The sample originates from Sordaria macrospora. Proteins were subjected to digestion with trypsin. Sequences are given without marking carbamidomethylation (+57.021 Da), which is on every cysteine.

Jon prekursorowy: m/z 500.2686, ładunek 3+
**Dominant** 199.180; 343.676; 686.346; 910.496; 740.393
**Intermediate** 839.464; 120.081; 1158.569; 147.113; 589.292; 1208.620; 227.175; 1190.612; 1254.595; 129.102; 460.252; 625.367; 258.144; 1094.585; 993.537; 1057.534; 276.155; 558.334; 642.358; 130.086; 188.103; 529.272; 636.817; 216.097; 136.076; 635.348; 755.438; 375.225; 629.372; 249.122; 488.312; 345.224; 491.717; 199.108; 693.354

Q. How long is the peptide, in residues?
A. Length: 13 residues.

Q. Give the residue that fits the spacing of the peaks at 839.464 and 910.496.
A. The two peaks differ by 71.032; this matches alanine (A), residue mass 71.037.

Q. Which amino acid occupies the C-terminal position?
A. K, lysine.

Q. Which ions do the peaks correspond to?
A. {"147.113": "y1 +K", "276.155": "y2 +E", "375.225": "y3 +V", "488.312": "y4 +L", "625.367": "y5 +H", "740.393": "y6 +D", "839.464": "y7 +V", "910.496": "y8 +A", "1057.534": "y9 +M[+15.9949]", "529.272": "y9^2", "1158.569": "y10 +T", "636.817": "y11^2 +N", "693.354": "y12^2 +I", "227.175": "b2 +LI", "129.102": "y1-H2O", "130.086": "y1-NH3", "258.144": "y2-H2O", "993.537": "y9-CH4SO", "1094.585": "y10-CH4SO", "1208.620": "y11-CH4SO", "199.180": "a2", "188.103": "NT-CO internal", "216.097": "NT internal"}

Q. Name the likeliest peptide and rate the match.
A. LINTM[+15.9949]AVDHLVEK
Confidence in the match: very high

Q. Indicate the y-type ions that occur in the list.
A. y1, y2, y3, y4, y5, y6, y7, y8, y9, y10, y11 and y12.